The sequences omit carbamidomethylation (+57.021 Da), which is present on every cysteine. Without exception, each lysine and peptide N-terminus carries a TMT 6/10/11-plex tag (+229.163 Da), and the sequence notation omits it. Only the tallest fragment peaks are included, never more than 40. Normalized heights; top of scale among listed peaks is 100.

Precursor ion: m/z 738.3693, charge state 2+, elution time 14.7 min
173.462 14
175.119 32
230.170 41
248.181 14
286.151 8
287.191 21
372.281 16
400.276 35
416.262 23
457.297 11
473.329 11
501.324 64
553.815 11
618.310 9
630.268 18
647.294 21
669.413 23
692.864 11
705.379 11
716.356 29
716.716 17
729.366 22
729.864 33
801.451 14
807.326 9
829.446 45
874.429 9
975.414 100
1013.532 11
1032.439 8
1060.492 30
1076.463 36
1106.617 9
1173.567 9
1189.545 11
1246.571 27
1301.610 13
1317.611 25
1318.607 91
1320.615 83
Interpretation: GLTPACPSCQR, high
Chemical formula: C57[13C]4H103N18[15N]O19S2
Error: +1.1 ppm
Explained intensity: 58%
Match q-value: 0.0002
Protein match: Testis-specific serine kinase substrate (TSKS, Q9UJT2)
Taxon: Homo sapiens
Residues whose order the peaks leave open: P4-A5, P7-S8
Interpreted peaks:
173.462 14 unknown
175.119 32 y1
230.170 41 whole tag
248.181 14 unknown
286.151 8 y2-NH3
287.191 21 b1
372.281 16 a2
400.276 35 b2
416.262 23 unknown
457.297 11 unknown
473.329 11 a3
501.324 64 b3
553.815 11 unknown
618.310 9 unknown
630.268 18 y5-NH3
647.294 21 y5
669.413 23 b5
692.864 11 unknown
705.379 11 unknown
716.356 29 unknown
716.716 17 unknown
729.366 22 precursor-H2O++
729.864 33 precursor-H2O++ isotope
801.451 14 a6
807.326 9 y6
829.446 45 b6
874.429 9 unknown
975.414 100 y8
1013.532 11 b8
1032.439 8 unknown
1060.492 30 unknown
1076.463 36 y9
1106.617 9 unknown
1173.567 9 b9
1189.545 11 y10
1246.571 27 unknown
1301.610 13 b10
1317.611 25 unknown
1318.607 91 unknown
1320.615 83 unknown
Apparently also in the isolation window: MQEQQADLQR/2 at m/z 738.38, with 416.262 -> y3; 618.310 -> b3; 874.429 -> b5; 1060.492 -> b7

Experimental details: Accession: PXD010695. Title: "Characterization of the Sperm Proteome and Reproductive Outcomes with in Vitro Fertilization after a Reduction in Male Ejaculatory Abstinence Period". The material is from Homo sapiens. Sample details: material: sperm from semen; clinical group: normal. Proteins were digested with trypsin. Spectra were acquired by HCD fragmentation; the instrument was Orbitrap Fusion.